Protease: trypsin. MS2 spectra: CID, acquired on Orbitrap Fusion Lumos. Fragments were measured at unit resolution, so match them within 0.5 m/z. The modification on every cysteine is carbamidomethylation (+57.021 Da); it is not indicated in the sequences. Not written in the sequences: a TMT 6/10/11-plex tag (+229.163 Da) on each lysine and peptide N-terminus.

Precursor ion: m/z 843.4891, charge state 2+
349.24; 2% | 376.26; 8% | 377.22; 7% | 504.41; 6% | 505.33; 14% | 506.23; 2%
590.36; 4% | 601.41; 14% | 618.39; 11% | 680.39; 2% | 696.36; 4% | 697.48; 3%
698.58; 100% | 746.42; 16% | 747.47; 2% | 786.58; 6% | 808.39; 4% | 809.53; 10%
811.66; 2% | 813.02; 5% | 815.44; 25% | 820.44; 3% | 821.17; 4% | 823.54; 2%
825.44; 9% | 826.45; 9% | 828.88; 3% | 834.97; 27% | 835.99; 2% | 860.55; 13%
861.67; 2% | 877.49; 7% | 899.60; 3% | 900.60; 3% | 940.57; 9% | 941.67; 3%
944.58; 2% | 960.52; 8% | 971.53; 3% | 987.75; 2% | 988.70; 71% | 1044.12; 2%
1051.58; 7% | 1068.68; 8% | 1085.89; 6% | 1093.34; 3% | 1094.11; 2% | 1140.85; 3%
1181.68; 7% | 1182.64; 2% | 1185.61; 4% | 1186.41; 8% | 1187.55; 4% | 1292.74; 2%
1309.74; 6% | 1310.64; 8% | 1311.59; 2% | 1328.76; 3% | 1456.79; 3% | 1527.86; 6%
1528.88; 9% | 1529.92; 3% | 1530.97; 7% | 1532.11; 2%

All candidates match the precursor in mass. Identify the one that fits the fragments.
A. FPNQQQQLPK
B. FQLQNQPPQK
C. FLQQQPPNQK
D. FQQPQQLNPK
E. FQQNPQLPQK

(B)

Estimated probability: 99%
Peak annotations:
ion	m/z
y4	698.58
b6	988.70
b4	746.42
b2	505.33
y3 or b3-NH3	601.41
b5	860.55
b3	618.39
y5-NH3	809.53
y6	940.57
a6	960.52
b9	1310.64
y1	376.26
y8	1181.68
y7-NH3	1051.58
b1	377.22
y9	1309.74
y2	504.41
a3	590.36
b6-NH3	971.53
y6 iso1	941.67
b4 iso1	747.47
b5 iso1	861.67
b9 iso1	1311.59
b8	1182.64
b2 iso1	506.23
a1	349.24
y4-H2O	680.39